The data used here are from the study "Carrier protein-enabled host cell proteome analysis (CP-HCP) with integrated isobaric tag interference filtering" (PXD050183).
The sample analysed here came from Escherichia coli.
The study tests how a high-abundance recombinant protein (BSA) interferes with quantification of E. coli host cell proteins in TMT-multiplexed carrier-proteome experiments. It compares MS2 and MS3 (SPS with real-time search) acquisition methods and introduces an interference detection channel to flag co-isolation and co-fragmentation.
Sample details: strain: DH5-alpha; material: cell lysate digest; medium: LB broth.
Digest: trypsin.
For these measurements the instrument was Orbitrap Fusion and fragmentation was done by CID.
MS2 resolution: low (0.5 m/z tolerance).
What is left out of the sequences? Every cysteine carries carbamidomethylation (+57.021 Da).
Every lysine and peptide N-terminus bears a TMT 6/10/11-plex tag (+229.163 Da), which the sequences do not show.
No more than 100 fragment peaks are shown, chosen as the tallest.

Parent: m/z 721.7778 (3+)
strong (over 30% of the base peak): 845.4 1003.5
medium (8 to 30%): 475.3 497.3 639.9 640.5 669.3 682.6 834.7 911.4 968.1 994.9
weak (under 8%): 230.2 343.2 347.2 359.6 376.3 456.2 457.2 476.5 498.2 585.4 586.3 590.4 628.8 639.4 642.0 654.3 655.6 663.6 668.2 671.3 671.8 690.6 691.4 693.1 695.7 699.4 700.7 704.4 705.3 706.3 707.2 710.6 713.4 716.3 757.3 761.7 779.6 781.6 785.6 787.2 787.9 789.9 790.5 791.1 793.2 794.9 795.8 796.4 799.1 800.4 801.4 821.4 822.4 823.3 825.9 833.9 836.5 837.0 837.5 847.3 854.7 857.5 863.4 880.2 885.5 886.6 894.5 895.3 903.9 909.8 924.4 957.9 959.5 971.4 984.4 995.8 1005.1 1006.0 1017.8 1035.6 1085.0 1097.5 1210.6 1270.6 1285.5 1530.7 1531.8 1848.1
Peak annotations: y(1) (376.3), y(2) (475.3), y(7)++ (639.9), y(8)++ (704.4), y(10)++ (789.9), y(11)++ (854.7), y(12)++ (911.4), b(1) (343.2), b(3) (585.4), b(6) (885.5), b(7) (984.4), b(11)++ (845.4), y(2) 13C (476.5), b(3) 13C (586.3)
Call: ILENGEVKPLDVK + a sodium ion in place of a proton (+21.982 Da) (site open), 90%
Organism: Escherichia coli | Precursor neutral mass: 2162.312 Da